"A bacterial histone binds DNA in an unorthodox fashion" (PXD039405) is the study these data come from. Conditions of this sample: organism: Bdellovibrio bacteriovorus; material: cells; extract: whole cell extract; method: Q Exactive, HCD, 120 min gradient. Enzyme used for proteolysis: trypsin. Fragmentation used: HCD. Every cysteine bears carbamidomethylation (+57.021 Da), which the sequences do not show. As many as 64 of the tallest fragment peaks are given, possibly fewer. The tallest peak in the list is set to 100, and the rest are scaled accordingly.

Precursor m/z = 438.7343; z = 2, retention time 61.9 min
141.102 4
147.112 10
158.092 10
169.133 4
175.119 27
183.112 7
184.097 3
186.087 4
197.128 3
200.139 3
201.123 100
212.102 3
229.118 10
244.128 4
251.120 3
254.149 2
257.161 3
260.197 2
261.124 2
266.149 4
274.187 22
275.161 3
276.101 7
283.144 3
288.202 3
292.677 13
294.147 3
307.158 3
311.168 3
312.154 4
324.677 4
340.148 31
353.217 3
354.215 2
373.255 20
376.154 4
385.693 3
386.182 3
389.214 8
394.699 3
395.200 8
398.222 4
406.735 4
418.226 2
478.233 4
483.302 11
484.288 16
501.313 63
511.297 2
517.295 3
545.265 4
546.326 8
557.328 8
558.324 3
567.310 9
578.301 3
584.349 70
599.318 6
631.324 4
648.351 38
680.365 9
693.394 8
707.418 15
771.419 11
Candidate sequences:
1. DLM[Oxidation]QVVR (confidence 0.99)
Mass error: +0.6 ppm; Cleavages seen: 5 of 6; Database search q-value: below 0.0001; Neutral mass: 875.454 Da
Peak identities: 158.092 -> y_1-NH3; 175.119 -> y_1; 201.123 -> a_2; 229.118 -> b_2; 257.161 -> y_2-NH3; 261.124 -> LM[Oxidation] internal; 274.187 -> y_2; 276.101 -> M[Oxidation]Q internal; 292.677 -> y_5-CH4SO(2+); 312.154 -> b_3-CH4SO; 324.677 -> y_5(2+); 373.255 -> y_3; 376.154 -> b_3; 406.735 -> p-CH4SO(2+); 483.302 -> y_4-H2O; 484.288 -> y_4-NH3; 501.313 -> y_4; 584.349 -> y_5-CH4SO; 631.324 -> y_5-NH3; 648.351 -> y_5